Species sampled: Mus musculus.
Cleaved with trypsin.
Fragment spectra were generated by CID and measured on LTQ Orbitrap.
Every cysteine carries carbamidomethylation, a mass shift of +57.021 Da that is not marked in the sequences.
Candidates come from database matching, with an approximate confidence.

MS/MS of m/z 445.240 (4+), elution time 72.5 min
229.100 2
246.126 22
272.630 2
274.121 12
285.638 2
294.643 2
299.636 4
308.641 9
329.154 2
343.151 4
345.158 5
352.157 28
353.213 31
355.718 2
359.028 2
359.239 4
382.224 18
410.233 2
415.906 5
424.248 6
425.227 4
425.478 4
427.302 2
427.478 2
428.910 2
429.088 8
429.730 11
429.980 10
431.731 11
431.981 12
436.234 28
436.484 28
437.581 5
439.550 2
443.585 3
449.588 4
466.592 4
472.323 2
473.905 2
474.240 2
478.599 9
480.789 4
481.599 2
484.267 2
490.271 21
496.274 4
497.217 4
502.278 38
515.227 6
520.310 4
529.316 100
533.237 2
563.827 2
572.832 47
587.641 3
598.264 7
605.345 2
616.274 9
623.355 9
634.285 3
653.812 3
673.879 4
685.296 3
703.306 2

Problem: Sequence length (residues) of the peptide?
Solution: Residues: 16.

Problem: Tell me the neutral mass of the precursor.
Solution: A neutral mass of 1776.931 Da follows from (m/z − 1.00728) × 4.

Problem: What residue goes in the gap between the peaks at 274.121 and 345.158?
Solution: The gap comes to 71.037. The residue that fits is alanine (A), residue mass 71.037.

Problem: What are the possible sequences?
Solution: CIASTTSPLHTHLALR, confident, 99%

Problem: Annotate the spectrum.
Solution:
246.13,a2
274.12,b2
345.16,b3
353.21,y9+++
355.72,y6++
359.24,y3
382.22,y10+++
415.91,y11+++
424.25,y7++
449.59,y12+++
472.32,y4
473.91,b13+++
474.24,b13+++ M+1
478.60,y13+++
480.79,y8++
502.28,y14+++
515.23,b5-H2O
520.31,y9-H2O++
529.32,y9++
533.24,b5
563.83,y10-H2O++
572.83,y10++
616.27,b6-H2O
623.36,y11++
634.29,b6
653.81,b12++
673.88,y12++
703.31,b7-H2O

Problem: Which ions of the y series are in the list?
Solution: y3, y4, y6, y7, y8, y9, y10, y11, y12, y13 and y14.

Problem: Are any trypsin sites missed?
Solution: None.

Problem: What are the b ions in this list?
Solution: b2, b3, b5, b6, b12 and b13.

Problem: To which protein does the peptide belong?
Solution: Prostaglandin F2 receptor negative regulator (Ptgfrn, Q9WV91), residues 169 to 184.